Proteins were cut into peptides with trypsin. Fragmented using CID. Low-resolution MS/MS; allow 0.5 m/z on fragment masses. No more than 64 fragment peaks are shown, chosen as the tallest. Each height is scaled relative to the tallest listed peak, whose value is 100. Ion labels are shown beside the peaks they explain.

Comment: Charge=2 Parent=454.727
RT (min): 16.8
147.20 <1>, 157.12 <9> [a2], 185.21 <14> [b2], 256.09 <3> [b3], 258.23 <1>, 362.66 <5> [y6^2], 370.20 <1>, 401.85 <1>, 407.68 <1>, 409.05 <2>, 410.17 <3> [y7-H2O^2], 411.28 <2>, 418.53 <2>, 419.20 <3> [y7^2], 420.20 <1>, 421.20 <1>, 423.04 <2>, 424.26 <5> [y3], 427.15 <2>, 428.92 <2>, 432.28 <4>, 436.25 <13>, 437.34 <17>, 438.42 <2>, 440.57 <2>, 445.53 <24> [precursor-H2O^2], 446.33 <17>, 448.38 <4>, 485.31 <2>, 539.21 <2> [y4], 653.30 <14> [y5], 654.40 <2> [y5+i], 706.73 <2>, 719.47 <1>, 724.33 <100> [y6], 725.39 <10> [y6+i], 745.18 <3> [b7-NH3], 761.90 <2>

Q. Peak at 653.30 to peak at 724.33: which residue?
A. The interval measures 71.03 and matches alanine (A), residue mass 71.04.

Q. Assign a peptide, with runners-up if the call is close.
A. ALANDNYK
Confidence in the match: near certain
Other possibilities: none close

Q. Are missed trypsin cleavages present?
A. No.

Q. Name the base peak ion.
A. The peak at m/z 724.33 belongs to y6, i.e. the last 6 residues (ANDNYK), charge 1+.

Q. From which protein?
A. Uncharacterized protein (SAMN02745229_03674, A0A1M6E648, Butyrivibrio fibrisolvens), residues 522 to 529.

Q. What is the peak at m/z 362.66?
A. You are looking at y6^2 at m/z 362.66, which corresponds to the last 6 residues (ANDNYK), charge 2+.